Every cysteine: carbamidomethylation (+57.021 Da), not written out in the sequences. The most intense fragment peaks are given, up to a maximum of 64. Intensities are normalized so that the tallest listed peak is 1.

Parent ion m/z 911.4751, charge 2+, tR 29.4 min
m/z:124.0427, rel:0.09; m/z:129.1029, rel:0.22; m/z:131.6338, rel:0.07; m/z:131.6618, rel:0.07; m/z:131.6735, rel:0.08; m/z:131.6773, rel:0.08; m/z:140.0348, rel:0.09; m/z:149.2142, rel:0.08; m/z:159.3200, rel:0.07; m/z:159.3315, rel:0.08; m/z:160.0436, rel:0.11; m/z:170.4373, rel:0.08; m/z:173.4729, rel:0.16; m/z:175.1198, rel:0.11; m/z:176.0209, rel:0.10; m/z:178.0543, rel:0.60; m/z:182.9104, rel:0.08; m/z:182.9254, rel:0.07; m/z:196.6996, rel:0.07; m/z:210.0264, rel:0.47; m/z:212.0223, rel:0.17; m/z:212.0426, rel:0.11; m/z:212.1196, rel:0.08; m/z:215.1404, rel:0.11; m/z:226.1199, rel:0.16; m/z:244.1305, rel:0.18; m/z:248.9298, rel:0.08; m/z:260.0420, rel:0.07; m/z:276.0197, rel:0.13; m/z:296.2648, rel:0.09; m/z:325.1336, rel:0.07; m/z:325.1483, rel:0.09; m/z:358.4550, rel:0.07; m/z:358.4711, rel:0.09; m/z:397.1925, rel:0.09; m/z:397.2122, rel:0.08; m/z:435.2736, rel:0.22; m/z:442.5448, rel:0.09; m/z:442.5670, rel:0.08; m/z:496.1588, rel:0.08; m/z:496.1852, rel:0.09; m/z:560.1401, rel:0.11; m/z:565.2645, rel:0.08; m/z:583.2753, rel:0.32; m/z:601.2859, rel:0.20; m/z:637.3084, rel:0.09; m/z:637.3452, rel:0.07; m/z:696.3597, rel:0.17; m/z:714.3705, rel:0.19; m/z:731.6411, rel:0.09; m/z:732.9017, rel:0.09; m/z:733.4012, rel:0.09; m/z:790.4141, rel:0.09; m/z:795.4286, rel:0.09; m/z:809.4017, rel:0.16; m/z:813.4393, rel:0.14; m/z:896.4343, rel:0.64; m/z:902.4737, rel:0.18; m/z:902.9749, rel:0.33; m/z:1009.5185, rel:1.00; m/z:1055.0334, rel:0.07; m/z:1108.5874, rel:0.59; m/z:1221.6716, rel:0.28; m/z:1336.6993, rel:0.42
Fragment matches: 175.12 -> y1+; 215.14 -> a2+; 244.13 -> internal DK; 435.27 -> y3+; 583.28 -> b5-H2O+; 601.29 -> b5+; 696.36 -> b6-H2O+; 714.37 -> b6+; 732.90 -> y12++; 733.40 -> y12++ M+1; 790.41 -> y13++; 795.43 -> b7-H2O+; 809.40 -> y6+; 813.44 -> b7+; 896.43 -> y7+; 902.47 -> precursor-H2O++; 902.97 -> precursor-H2O++ M+1; 1009.52 -> y8+; 1108.59 -> y9+; 1221.67 -> y10+; 1336.70 -> y11+
Proposed sequence: ELDKDLVLSCVDFIR (99%)
PTMs: only the fixed ones | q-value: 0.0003 | Source protein: Hemerythrin HHE cation binding domain protein (KsCSTR_40340, Q1Q7N9) | Location: 122-136 | Protein's organism: Kuenenia stuttgartiensis | Measured neutral mass: 1820.936 Da

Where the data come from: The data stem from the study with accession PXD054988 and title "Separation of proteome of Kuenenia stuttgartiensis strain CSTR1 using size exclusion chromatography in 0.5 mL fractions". The origin of the sample is Candidatus Kuenenia stuttgartensis. Sample conditions: run type: fraction series; strain: CSTR1; material: cell extract; extract: size exclusion fraction F18 (0.5 mL); fraction: F18. The protease used was trypsin. Fragmentation: HCD; instrument: Orbitrap Fusion.